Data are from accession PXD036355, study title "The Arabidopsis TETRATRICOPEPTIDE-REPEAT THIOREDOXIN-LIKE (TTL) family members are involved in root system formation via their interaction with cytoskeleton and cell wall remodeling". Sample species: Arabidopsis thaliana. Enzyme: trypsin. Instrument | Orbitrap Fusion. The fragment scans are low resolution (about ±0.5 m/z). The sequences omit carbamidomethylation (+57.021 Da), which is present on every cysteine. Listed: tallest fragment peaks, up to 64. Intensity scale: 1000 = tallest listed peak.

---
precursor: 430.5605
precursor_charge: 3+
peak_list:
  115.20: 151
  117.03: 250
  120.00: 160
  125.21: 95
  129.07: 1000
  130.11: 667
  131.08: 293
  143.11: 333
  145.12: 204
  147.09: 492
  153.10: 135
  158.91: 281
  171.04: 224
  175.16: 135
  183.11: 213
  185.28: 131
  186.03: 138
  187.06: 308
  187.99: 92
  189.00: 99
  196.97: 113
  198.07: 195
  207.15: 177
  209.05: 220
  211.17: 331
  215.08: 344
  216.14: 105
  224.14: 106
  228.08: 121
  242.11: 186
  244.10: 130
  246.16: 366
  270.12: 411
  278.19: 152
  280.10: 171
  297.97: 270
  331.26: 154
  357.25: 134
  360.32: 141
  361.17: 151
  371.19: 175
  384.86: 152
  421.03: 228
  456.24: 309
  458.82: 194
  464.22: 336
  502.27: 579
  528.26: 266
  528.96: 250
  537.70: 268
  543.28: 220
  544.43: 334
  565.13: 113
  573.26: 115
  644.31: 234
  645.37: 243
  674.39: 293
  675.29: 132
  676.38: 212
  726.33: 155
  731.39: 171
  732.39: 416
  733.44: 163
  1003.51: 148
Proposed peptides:
#1 GSAASGGKPIWMK, secure, 99%
Modified residues: none; Calculated monoisotopic mass: 1288.6598 Da; Error: -0.1 ppm; Intensity explained: 32%; Measured neutral mass: 1288.660 Da
Fragment assignments: 147.09 [y1], 278.19 [y2], 464.22 [y3], 674.39 [y5], 458.82 [y8 2+], 1003.51 [y9], 502.27 [y9 2+], 537.70 [y10 2+], 573.26 [y11 2+], 145.12 [b2], 357.25 [b9 2+], 129.07 [y1-H2O], 198.07 [b3-H2O], 117.03 [a2], 158.91 [imm(W)], 675.29 [y5 iso1]